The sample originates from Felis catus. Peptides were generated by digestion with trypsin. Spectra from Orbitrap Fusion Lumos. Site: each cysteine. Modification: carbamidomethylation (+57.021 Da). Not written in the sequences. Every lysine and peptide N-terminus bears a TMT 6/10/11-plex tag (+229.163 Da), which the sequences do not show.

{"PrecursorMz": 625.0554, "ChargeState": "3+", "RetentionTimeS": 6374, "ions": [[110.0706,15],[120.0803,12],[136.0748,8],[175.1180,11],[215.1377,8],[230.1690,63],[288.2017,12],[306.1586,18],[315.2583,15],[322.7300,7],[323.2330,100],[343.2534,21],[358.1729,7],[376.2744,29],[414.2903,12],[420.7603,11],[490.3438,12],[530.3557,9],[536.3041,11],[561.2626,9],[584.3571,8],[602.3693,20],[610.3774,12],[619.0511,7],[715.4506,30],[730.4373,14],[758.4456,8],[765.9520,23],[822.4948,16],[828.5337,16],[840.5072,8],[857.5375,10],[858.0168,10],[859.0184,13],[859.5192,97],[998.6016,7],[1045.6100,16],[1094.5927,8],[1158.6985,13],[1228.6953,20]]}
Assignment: IASTILTSPDLRK
Match confidence: 99%
Other candidates: none
Molecular formula: C78[13C]8H151N19[15N]2O24; Mass error: -0.3 ppm; Intensity explained: 60%; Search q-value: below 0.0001; From protein: Aspartate aminotransferase (GOT2, A0ABI7W0V2); Protein positions: 283-295; Order taken from the database: S3-T4, T7-S8, P9-D10, L11-R12
Explained peaks: 323.2330 (y3²⁺) | 230.1690 (tag ion) | 715.4506 (b5) | 376.2744 (y1) | 765.9520 (y12²⁺) | 343.2534 (b1) | 1228.6953 (b10) | 602.3693 (b4) | 828.5337 (b6) | 1045.6100 (y7) | 315.2583 (a1) | 730.4373 (y11²⁺) | 1158.6985 (y8) | 414.2903 (b2) | 420.7603 (y5-NH3²⁺) | 857.5375 (y5) | 840.5072 (y5-NH3) | 584.3571 (b4-H2O) | 215.1377 (internal TI) | 998.6016 (b8-H2O) | 619.0511 (prec-H2O³⁺)